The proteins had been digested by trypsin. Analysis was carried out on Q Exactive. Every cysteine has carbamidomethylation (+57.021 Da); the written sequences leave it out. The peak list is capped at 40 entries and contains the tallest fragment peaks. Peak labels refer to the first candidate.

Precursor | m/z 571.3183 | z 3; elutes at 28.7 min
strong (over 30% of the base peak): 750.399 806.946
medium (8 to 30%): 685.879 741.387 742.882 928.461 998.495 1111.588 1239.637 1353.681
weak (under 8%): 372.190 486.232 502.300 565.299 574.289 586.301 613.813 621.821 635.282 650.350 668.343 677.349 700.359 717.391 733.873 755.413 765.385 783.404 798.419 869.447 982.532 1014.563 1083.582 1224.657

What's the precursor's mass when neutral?
1710.933 Da, from (m/z − 1.00728) × 3.

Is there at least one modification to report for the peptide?
No, there is none to report.

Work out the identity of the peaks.
y3-NH3	372.190
internal EAER	486.232
y4	502.300
y11++	650.350
y12-NH3++	677.349
y12++	685.879
y6-NH3	700.359
y6	717.391
y13-H2O++	741.387
y13++	750.399
y14-NH3++	798.419
y14++	806.946
y9	1014.563

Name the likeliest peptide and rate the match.
VLEAERPSISQLQNK
Match probability: 99%